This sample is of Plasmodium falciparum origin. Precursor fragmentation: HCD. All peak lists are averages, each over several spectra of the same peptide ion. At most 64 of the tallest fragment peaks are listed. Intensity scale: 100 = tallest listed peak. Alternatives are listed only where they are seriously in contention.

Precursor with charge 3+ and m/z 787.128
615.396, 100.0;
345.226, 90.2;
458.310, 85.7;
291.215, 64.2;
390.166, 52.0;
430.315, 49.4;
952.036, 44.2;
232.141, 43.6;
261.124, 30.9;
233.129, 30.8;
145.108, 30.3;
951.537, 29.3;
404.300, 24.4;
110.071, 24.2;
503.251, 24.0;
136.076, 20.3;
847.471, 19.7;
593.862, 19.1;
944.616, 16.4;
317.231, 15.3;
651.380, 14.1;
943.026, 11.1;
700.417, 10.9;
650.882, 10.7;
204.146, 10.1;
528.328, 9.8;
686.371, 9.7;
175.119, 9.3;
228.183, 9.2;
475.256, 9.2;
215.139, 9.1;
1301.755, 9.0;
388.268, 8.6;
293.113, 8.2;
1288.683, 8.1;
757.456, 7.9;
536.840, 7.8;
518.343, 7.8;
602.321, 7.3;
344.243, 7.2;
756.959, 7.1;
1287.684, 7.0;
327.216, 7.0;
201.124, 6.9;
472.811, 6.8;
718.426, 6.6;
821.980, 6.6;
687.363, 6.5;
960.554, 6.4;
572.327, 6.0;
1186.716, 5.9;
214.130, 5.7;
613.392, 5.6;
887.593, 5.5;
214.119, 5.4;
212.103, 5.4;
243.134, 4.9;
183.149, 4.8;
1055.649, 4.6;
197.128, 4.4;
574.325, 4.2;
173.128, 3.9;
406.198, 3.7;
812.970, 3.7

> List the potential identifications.
1. (+144.10)-SLLPYEIVNNQGK(+144.10)PNIK(+144.10) (prob. 99%)

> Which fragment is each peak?
y4 615.396, b2 345.226, b3 458.310, y1 291.215, internal-PYE 390.166, a3 430.315, y14++ 13C 952.036, b1 232.141, internal-PY 261.124, internal-PY-CO 233.129, intact tag 145.108, y14++ 951.537, y2 404.300, internal-LPYE 503.251, immonium Y 136.076, b6 847.471, y8++ 593.862, y6 944.616, a2 317.231, y9++ 13C 651.380, y14-NH3++ 943.026, y10++ 700.417, y9++ 650.882, a1 204.146, y7-NH3++ 528.328, internal-EI-CO 215.139, internal-YE 293.113, y11++ 13C 757.456, y7++ 536.840, y3 518.343, internal-PYEIV 602.321, y11++ 756.959, b2-H2O 327.216, y6++ 472.811, b5 718.426, b7 960.554, internal-NQGK(+144.10) 572.327, y8 1186.716, y5 887.593, internal-VN 214.119, internal-PN 212.103, internal-EI 243.134, y7-NH3 1055.649, internal-YEI 406.198, y12-NH3++ 812.970

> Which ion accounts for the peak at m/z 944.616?
That's y6 at m/z 944.616, in other words the last 6 residues (GKPNIK), charge 1+.

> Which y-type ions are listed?
y1, y2, y3, y4, y5, y6, y7, y8, y9, y10, y11 and y14.

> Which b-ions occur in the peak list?
b1, b2, b3, b5, b6 and b7.